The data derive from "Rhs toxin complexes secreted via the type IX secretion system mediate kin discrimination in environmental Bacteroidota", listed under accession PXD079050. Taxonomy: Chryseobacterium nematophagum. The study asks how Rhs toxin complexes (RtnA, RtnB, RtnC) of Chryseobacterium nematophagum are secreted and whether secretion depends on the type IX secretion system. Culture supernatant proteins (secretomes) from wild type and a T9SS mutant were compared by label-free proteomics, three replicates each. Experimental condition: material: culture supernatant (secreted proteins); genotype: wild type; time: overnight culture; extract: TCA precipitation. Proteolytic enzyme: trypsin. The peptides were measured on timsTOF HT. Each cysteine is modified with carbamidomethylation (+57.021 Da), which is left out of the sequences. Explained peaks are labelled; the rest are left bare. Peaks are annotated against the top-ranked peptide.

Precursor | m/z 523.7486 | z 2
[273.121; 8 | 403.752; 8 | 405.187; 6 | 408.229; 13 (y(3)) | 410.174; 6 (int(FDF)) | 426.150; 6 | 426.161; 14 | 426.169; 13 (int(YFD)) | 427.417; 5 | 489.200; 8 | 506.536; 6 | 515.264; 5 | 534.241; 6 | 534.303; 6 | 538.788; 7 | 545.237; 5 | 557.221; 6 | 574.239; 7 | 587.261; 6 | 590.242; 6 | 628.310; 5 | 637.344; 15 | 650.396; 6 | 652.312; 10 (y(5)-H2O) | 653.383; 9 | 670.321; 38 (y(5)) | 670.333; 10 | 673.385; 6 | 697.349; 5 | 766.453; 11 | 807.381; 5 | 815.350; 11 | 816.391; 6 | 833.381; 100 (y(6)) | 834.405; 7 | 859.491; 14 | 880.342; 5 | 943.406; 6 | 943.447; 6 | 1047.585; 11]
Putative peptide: NVYFDFNK
How sure: high, 90%
Calculated mass: 1045.4869 Da
Precursor error: -4.1 ppm
Explained intensity: 42%
Bonds covered: 3 of 7